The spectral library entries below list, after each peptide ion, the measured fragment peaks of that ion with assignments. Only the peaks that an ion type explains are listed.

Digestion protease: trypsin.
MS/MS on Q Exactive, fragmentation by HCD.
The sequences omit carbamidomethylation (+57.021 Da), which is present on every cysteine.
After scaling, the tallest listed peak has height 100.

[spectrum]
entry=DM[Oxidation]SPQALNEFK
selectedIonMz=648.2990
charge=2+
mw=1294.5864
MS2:
101.071  12% "immonium Q"
102.055  13% "immonium E"
120.081  37% "immonium F"
129.102  22% "y1-H2O"
130.086  8% "y1-NH3"
147.112  21% "y1"
199.070  17% "b2-CH4SO"
226.118  8% "internal PQ"
263.069  100% "b2"
286.102  17% "b3-CH4SO"
294.180  22% "y2"
332.090  12% "b3-H2O"
350.100  40% "b3"
473.751  34% "y8++"
508.263  26% "y9-H2O++"
517.269  11% "y9++"
537.265  25% "y4"
616.301  9% "prec-CH4SO++"
650.348  20% "y5"
721.384  35% "y6"
849.442  9% "y7"
946.495  91% "y8"
1033.526  54% "y9"
Confidence in the match: 0.99

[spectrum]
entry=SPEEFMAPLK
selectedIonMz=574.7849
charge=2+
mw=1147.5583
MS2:
84.045  8% "immonium E-H2O"
84.081  12% "immonium K-NH3"
86.097  100% "immonium L/I"
102.055  16% "immonium E"
120.081  20% "immonium F"
129.102  20% "y1-H2O"
130.086  14% "y1-NH3"
147.112  37% "y1"
157.097  63% "a2"
167.080  6% "b2-H2O"
183.148  6% "internal PL-CO"
185.091  48% "b2"
199.107  13% "internal PE-CO"
211.143  7% "internal PL"
227.102  19% "internal PE"
260.195  8% "y2"
286.137  7% "a3"
296.123  9% "b3-H2O"
314.133  21% "b3"
356.144  10% "internal PEE"
357.248  73% "y3"
428.285  31% "y4"
443.174  15% "b4"
522.264  11% "y9-H2O++"
531.268  75% "y9++"
559.326  22% "y5"
705.287  6% "internal PEEFMA"
706.393  38% "y6"
792.314  6% "b7"
835.433  46% "y7"
946.465  10% "y8-H2O"
964.477  50% "y8"
Confidence in the match: 0.99

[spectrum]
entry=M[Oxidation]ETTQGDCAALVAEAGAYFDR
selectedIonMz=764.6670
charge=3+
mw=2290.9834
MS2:
171.112  6% "internal VA"
173.091  5% "internal AE-CO"
175.118  19% "y1"
185.091  4% "internal TT-H2O"
201.086  15% "internal AE"
203.102  3% "internal TT"
213.159  2% "internal LV"
272.124  4% "internal AEA"
290.144  6% "y2"
300.155  5% "internal VAE"
313.149  5% "internal TTQ-H2O"
331.160  6% "internal TTQ"
437.212  13% "y3"
600.275  24% "y4"
671.312  18% "y5"
728.333  100% "y6"
799.370  55% "y7"
910.404  4% "y8-H2O"
928.411  43% "y8"
981.445  3% "y9-H2O"
999.449  66% "y9"
1063.376  30% "b10-H2O"
1081.383  13% "b10"
1098.517  20% "y10"
1176.460  11% "b11-H2O"
1194.470  16% "b11"
1211.602  3% "y11"
1293.532  3% "b12"
Confidence in the match: 0.99

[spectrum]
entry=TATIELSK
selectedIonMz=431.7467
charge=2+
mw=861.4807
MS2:
74.060  33% "a1"
84.045  7% "immonium E-H2O"
84.081  5% "immonium K-NH3"
86.097  7% "immonium L/I"
129.102  6% "y1-H2O"
130.086  4% "y1-NH3"
145.097  100% "a2"
147.112  7% "y1"
173.091  49% "b2"
187.143  8% "internal TI-CO"
197.128  3% "internal TI-H2O"
215.138  5% "internal TI"
234.144  11% "y2"
243.133  2% "internal IE"
256.129  3% "b3-H2O"
274.139  4% "b3"
336.698  3% "y6-H2O++"
344.180  9% "internal TIE"
347.228  10% "y3"
372.217  9% "y7-H2O++"
422.740  16% "prec-H2O++"
457.266  1% "internal TIEL"
458.259  5% "y4-H2O"
476.269  21% "y4"
589.352  14% "y5"
672.386  3% "y6-H2O"
690.400  54% "y6"
743.425  1% "y7-H2O"
761.438  8% "y7"
Confidence in the match: 0.99

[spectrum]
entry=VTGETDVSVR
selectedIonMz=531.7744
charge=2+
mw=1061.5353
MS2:
74.061  7% "immonium T"
84.045  4% "immonium E-H2O"
102.055  2% "immonium E"
131.082  1% "internal TG-CO"
159.076  12% "internal TG"
173.128  57% "a2"
175.119  9% "y1"
183.111  7% "b2-H2O"
187.070  7% "internal GE"
201.123  45% "b2"
240.134  9% "b3-H2O"
258.142  1% "b3"
270.107  1% "internal TGE-H2O"
274.186  4% "y2"
288.118  9% "internal TGE"
359.192  2% "a4"
361.219  11% "y3"
387.188  3% "b4"
389.164  1% "internal TGET"
422.708  2% "y8-H2O++"
460.285  18% "y4"
473.234  5% "y9-H2O++"
482.238  10% "y9++"
522.763  6% "prec-H2O++"
575.313  13% "y5"
603.258  1% "b6"
676.360  38% "y6"
787.387  1% "y7-H2O"
805.406  9% "y7"
844.402  4% "y8-H2O"
862.421  100% "y8"
945.464  2% "y9-H2O"
963.468  29% "y9"
Confidence in the match: 0.99